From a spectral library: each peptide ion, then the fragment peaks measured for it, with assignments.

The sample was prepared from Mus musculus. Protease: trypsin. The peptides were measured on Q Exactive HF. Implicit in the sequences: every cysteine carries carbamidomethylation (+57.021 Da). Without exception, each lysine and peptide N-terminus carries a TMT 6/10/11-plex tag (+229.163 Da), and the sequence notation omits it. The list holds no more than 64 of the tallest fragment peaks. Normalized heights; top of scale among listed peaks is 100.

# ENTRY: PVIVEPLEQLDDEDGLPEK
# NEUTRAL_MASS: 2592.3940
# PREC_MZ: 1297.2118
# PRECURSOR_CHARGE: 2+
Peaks
110.072/4, 120.081/4, 173.150/5, 175.119/12, 175.157/3, 176.160/6, 183.149/6 internal PL-CO, 186.153/5, 188.160/8, 197.128/3
200.092/6, 211.144/6 internal PL, 229.166/3, 230.170/95 cleaved tag, 240.098/3, 243.134/3 internal LE, 271.129/11, 273.119/5, 288.203/3, 324.119/3
327.223/3 b1, 340.186/6 internal EPL, 344.157/6, 358.161/8, 375.236/3, 376.276/47 y1, 397.171/7, 398.297/40 a2, 415.193/3, 425.308/3
426.292/84 b2, 445.246/3, 446.275/3, 453.144/5, 468.245/6 internal PLEQ, 505.319/6 y2, 511.381/21 a3, 525.232/3, 528.277/5, 531.206/3
538.386/3, 539.376/79 b3, 543.243/6, 545.341/13, 584.361/3 y3-H2O, 599.315/3, 601.369/3, 602.372/100 y3, 610.449/7 a4, 614.279/22
638.445/47 b4, 715.456/6 y4, 727.363/3, 739.492/9 a5, 767.488/45 b5, 772.478/27 y5, 864.542/4 b6, 887.504/4 y6, 977.627/4 b7, 1016.549/5 y7
1075.539/20, 1106.666/5 b8, 1131.574/4 y8, 1305.630/3
$$$$
Conf.: 99%